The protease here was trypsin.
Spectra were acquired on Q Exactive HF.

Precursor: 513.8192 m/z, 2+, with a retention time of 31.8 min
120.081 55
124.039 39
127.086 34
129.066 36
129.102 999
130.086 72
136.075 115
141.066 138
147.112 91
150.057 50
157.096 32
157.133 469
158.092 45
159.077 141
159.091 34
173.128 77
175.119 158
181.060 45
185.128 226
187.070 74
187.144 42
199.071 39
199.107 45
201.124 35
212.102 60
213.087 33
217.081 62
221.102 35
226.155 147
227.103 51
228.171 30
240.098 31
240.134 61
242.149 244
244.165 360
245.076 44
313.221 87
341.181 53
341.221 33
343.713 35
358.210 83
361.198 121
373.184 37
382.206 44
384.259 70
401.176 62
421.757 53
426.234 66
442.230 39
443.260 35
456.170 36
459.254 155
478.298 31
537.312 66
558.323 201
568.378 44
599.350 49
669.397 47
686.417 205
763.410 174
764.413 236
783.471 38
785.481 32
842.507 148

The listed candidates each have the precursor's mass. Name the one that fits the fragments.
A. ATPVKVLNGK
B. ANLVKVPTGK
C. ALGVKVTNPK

C, namely ALGVKVTNPK.

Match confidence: 99%
Annotation: y1 147.11, y2 244.17, y3 358.21, y4 459.25, y5 558.32, y6 686.42, y6^2 343.71, y7 785.48, y8 842.51, y8^2 421.76, y9^2 478.30, b2 185.13, b3 242.15, b4 341.22, b6 568.38, b8 783.47, y1-H2O 129.10, y1-NH3 130.09, y3-NH3 341.18, y4-NH3 442.23, y6-NH3 669.40, b5-H2O^2 226.16, a2 157.13, a4 313.22, GV internal 157.10, VT-CO internal 173.13, VT internal 201.12, NP internal 212.10, VK internal 228.17, GVKV internal 384.26, KVTN internal 443.26